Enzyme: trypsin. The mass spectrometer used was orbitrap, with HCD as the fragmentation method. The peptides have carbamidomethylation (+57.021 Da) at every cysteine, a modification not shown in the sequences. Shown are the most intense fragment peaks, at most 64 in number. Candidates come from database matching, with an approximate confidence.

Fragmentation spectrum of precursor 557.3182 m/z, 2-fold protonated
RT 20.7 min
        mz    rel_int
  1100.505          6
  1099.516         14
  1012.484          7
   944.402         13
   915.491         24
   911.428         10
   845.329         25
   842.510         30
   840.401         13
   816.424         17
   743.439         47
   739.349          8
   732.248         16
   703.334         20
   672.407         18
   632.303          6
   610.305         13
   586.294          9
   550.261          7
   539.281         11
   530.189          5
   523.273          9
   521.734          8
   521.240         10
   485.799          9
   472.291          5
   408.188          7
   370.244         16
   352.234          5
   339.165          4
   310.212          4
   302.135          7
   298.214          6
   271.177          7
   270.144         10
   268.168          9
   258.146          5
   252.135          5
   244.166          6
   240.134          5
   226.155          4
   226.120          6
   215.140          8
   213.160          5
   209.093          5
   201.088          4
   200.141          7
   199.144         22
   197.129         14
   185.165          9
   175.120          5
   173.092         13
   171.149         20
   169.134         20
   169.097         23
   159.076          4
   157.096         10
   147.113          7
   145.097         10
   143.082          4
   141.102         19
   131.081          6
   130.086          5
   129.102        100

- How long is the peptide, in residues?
  The peptide has 10 residues.

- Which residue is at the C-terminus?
  R = arginine.

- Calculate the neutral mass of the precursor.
  Computed: 1112.622 Da. Method: (m/z − 1.00728) × 2.

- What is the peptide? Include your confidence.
  VVVLAQEEAR (confidence 99%)

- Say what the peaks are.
  175.120: y(1)+; 632.303: y(5)+; 703.334: y(6)+; 816.424: y(7)+; 915.491: y(8)+; 199.144: b(2)+; 298.214: b(3)+; 171.149: a(2)+
Another precursor seems to contribute: GVTAEISTATESPNHR, charge 3, m/z 557.27; its peaks: 157.096: b(2)+; 258.146: b(3)+; 523.273: y(4)+; 610.305: y(5)+; 739.349: y(6)+; 840.401: y(7)+; 1012.484: y(9)+; 1099.516: y(10)+